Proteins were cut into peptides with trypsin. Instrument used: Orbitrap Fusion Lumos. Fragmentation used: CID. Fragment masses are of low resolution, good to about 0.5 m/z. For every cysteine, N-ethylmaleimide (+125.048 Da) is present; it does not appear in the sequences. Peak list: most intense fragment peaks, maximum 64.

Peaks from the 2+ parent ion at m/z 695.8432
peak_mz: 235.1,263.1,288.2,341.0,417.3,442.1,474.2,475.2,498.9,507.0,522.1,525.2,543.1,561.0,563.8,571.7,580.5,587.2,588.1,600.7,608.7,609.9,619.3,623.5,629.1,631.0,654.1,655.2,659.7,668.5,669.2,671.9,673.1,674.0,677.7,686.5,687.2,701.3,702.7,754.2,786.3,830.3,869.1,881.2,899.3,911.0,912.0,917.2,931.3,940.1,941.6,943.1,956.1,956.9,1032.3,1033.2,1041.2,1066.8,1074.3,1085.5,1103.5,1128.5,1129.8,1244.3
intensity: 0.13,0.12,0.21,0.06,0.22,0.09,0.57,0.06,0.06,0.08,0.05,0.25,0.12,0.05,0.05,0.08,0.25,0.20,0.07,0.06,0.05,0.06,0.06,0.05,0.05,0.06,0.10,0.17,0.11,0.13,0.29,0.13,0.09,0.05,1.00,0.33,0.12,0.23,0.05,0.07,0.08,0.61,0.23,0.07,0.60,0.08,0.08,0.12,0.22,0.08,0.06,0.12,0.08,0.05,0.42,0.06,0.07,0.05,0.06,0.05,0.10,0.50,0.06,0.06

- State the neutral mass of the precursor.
  Taking the proton mass 1.00728 off the m/z and then multiplying by 2 gives 1389.672 Da.

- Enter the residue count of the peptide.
  The peptide is 12 residues long.

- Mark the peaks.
  288.2,y2 +LR
417.3,y3 +E
474.2,y4 +G
587.2,y5 +L
701.3,y6 +N
830.3,y7 +E
931.3,y8 +T
1032.3,y9 +T
561.0,b5
917.2,b8 +ENL
1103.5,b10 +GE
341.0,b3-H2O
442.1,b4-H2O
543.1,b5-H2O
786.3,b7-H2O
899.3,b8-H2O
1085.5,b10-H2O
686.5,parent-H2O²⁺
475.2,y4 iso1
588.1,y5 iso1
1033.2,y9 iso1

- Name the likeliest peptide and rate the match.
  #1 ETQTTENLGELR: 0.99

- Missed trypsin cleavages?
  Zero missed sites.

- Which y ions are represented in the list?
  y2, y3, y4, y5, y6, y7, y8 and y9.

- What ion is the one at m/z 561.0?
  m/z 561.0 is due to b5, that is, the first 5 residues (ETQTT), charge 1+.

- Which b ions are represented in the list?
  b5, b8 and b10.